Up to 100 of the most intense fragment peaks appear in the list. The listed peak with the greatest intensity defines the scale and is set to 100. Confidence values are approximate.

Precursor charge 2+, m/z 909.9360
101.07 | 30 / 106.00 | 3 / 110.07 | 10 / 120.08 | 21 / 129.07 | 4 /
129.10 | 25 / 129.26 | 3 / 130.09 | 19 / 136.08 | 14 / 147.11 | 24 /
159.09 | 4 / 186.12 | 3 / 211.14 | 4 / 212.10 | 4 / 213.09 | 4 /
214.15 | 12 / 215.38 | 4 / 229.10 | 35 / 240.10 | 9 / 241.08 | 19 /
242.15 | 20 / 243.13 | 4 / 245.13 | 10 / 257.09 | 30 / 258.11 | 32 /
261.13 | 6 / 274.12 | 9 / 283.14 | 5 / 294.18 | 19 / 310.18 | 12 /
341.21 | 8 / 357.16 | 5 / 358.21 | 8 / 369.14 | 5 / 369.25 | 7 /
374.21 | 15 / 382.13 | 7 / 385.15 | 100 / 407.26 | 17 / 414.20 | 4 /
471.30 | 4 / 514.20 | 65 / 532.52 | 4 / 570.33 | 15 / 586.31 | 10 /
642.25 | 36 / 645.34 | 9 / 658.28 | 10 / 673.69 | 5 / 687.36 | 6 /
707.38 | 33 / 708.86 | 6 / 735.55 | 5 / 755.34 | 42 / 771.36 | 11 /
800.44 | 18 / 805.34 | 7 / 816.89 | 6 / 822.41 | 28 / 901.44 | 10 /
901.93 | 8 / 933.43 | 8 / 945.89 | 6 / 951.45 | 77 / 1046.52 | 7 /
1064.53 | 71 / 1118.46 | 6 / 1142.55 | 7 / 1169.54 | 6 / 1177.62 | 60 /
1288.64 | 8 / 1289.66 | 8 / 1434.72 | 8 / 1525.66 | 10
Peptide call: C[Pyro-carbamidomethyl]IQEQLIEDHYLFK
Probability: 75%
Also possible: none
Fragment annotation: 110.07 [immonium H]; 120.08 [immonium F]; 129.10 [y1-H2O]; 130.09 [y1-NH3]; 136.08 [immonium Y]; 147.11 [y1]; 214.15 [int(IQ-CO)]; 229.10 [a2]; 240.10 [int(QE-H2O)]; 242.15 [int(IQ)]; 243.13 [int(IE)]; 257.09 [b2]; 258.11 [int(QE)]; 294.18 [y2]; 357.16 [a3]; 382.13 [int(EDH)]; 385.15 [b3]; 407.26 [y3]; 514.20 [b4]; 570.33 [y4]; 642.25 [b5]; 707.38 [y5]; 708.86 [y11-H2O^2+]; 755.34 [b6]; 822.41 [y6]; 933.43 [y7-H2O]; 951.45 [y7]; 1046.52 [y8-H2O]; 1064.53 [y8]; 1177.62 [y9]; 1288.64 [y10-NH3]; 1434.72 [y11]

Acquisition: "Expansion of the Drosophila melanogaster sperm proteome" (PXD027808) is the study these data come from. Sample origin: Drosophila melanogaster. Conditions of this sample: strain: w1118; material: sperm from seminal vesicles; time: 7 days old; medium: cornmeal medium. The proteins had been digested by trypsin. Measured on Q Exactive.